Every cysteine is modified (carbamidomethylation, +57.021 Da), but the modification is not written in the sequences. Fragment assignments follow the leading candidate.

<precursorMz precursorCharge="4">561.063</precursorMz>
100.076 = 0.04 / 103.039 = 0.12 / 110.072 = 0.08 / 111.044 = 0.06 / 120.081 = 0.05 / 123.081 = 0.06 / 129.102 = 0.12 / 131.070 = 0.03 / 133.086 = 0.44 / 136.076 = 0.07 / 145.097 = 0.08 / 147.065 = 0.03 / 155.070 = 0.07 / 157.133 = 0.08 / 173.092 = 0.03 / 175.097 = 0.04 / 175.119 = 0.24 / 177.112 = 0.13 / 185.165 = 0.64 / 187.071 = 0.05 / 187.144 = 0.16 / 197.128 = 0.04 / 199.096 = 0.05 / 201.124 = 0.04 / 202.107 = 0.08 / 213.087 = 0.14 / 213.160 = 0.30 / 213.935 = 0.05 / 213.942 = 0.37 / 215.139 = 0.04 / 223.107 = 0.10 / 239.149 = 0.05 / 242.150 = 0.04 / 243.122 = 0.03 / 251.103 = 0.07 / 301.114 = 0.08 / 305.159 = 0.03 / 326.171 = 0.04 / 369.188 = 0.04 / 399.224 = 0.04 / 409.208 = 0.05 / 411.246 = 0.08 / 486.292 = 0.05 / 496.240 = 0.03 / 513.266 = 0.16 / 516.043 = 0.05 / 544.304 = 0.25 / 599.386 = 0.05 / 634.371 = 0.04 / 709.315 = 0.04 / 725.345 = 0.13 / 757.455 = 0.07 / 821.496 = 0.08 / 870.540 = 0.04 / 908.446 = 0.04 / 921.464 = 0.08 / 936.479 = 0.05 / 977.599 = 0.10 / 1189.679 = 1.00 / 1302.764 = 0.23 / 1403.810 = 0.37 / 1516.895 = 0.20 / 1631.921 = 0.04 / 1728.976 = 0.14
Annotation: 175.119 y(1), 411.246 y(3), 821.496 y(7), 977.599 y(8), 1189.679 y(10), 1302.764 y(11), 1403.810 y(12), 1516.895 y(13), 1631.921 y(14), 1728.976 y(15), 213.160 b(2), 399.224 b(4), 513.266 b(5), 725.345 b(7), 496.240 b(5)-NH3, 921.464 b(9)-H2O, 185.165 a(2), 187.071 int(AD), 187.144 int(LT-CO), 197.128 int(LT-H2O), 201.124 int(TV), 213.087 int(PD), 215.139 int(LT), 301.114 int(ADN), 326.171 int(PDL), 369.188 int(PDR), 110.072 imm H
Peptide: LVADNPDLTLPDRPITVVHR
Certainty: high, 99%
Modifications: none; Molecular formula: C99H165N29O30; Calculated mass: 2240.2277 Da; Bond coverage: 12 of 19; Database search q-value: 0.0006; Protein: Phosphate-binding protein (pstS, Q55199); Species: Synechocystis sp.; Measured neutral mass: 2240.223 Da

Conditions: Species: Synechocystis sp. PCC 6803. Sample conditions: strain: PCC 6803; material: cells; genotype: wild type with plasmid pVZ322S expressing Slr1079-3xFLAG; treatment: bait: Slr1079-3xFLAG; time: 24 h after rhamnose induction; medium: CD medium (high-density cultivation); extract: anti-FLAG co-immunoprecipitation eluate. The peptides come from proteins digested with trypsin. Acquisition instrument: Q Exactive HF. Note that fragments of known charge are reported as if singly charged.